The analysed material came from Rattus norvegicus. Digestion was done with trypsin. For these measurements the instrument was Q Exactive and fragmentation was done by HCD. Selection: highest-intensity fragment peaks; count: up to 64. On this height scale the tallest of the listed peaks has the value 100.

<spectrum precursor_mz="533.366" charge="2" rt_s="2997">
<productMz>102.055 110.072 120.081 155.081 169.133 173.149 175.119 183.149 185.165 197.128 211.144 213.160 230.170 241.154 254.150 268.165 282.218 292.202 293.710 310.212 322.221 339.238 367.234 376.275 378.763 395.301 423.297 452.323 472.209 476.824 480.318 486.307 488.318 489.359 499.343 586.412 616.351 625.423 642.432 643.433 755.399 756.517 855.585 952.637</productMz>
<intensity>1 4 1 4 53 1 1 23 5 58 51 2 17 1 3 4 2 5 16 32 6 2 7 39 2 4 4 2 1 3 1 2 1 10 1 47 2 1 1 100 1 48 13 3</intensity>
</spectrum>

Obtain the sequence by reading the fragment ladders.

The precursor, m/z 533.366 with charge state 2+, has neutral mass 1064.717 Da.

y-ion series, C-terminus onward, starting at 19.018 (water plus a proton):
y1 376.275: +357.257 = K(+229.16)
y2 489.359: +113.084 = L/I
y3 586.412: +97.053 = P
y4 643.433: +57.021 = G
y5 756.517: +113.084 = L/I
y6 855.585: +99.068 = V
y7 952.637: +97.052 = P
Whole peptide (MH+) minus the last y ion: 113.09 = L/I

The b series goes from the N-terminus, and its starting value is a proton (1.007):
b2 211.144: +210.137 = a gap that fits L/I + P (order open)
b3 310.212: +99.068 = V
b4 423.297: +113.085 = L/I
b5 480.318: +57.021 = G
From the last b ion to the whole peptide (MH+ - H2O): 567.40 = a gap of unknown composition

Match = IPVIGPLK[+229.1629], mass (calc.) = 1064.716 Da. Caveat: nothing in these steps tells L from I.

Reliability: almost certain, 99%
Fragment annotation: {"y1": 376.275, "y2": 489.359, "y3": 586.412, "y4": 643.433, "y4 2+": 322.221, "y5": 756.517, "y5 2+": 378.763, "y6": 855.585, "y7": 952.637, "y7 2+": 476.824, "b2": 211.144, "b3": 310.212, "b4": 423.297, "b5": 480.318, "y4-H2O": 625.423, "b3-H2O": 292.202, "a2": 183.149, "a3": 282.218, "a4": 395.301, "a5": 452.323, "internal GP": 155.081, "internal PV-CO": 169.133, "internal VI-CO": 185.165, "internal PV": 197.128, "internal VI": 213.160, "internal IGP": 268.165, "internal PVIG": 367.234, "whole tag": 230.170}